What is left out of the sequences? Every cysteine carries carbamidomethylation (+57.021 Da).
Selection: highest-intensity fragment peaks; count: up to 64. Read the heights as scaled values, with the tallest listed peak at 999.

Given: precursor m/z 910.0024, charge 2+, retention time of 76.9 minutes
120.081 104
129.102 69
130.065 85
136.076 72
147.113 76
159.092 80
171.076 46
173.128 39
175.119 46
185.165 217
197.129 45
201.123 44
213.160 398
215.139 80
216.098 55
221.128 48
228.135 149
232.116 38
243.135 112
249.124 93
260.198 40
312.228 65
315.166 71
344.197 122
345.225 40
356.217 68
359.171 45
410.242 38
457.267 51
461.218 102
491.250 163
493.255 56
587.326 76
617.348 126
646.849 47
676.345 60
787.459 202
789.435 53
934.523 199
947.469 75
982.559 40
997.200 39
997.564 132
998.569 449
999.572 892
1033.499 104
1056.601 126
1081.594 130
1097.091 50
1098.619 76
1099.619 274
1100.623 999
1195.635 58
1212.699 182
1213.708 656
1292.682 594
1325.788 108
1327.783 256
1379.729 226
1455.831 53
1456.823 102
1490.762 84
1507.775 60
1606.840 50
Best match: VIVQSPNFFGIIEDLK [confident]
Modifications: none | Precursor error: -1.4 ppm | Explained intensity: 32% | Precursor neutral mass: 1817.990 Da | Termini: one end was not made by the enzyme
Fragment ions:
y11+	1292.682
b2+	213.160
y12+	1379.729
a2+	185.165
y7+	787.459
y8+	934.523
y9+	1081.594
y5+	617.348
imm F	120.081
y13-NH3+	1490.762
y1+	147.113
int. VQS	315.166
y1-H2O+	129.102
int. IIE	356.217
b3+	312.228
y13+	1507.775
int. PNFFGI	676.345
y10+	1195.635
y14+	1606.840
y11++	646.849
int. PNF	359.171
y2+	260.198

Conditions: For digestion, trypsin was used. The instrument in this experiment was Orbitrap Exploris 480.